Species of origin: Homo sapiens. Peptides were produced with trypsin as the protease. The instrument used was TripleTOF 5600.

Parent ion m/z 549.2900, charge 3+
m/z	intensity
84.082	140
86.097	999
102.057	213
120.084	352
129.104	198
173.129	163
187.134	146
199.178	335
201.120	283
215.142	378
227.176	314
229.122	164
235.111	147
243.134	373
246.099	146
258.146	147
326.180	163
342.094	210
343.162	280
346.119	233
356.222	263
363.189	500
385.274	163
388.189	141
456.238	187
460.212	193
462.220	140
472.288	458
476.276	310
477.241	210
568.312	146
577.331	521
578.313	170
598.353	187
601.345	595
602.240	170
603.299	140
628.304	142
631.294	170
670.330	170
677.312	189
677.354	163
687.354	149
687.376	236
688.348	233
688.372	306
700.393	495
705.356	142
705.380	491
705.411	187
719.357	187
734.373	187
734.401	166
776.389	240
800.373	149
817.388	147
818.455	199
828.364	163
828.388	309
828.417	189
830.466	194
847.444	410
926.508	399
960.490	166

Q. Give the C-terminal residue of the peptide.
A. Lysine, K.

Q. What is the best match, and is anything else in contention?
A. ILELEDDIQTISEK
Confidence: 99%
Not ruled out: none in contention

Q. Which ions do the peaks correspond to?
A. 84.08 = Imm-K-NH3, 86.10 = Imm-L/I, 129.10 = y1-H2O, 199.18 = a2, 227.18 = b2, 258.15 = y2-H2O, 356.22 = b3, 363.19 = y3, 476.28 = y4, 577.33 = y5, 598.35 = b5, 687.38 = y6-H2O, 688.35 = y6-NH3, 705.38 = y6, 818.46 = y7, 828.39 = b7

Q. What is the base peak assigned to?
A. The ion Imm-L/I accounts for m/z 86.097: the immonium ion of leucine or isoleucine.

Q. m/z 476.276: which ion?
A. The peak at m/z 476.276 is y4: the last 4 residues (ISEK), charge 1+.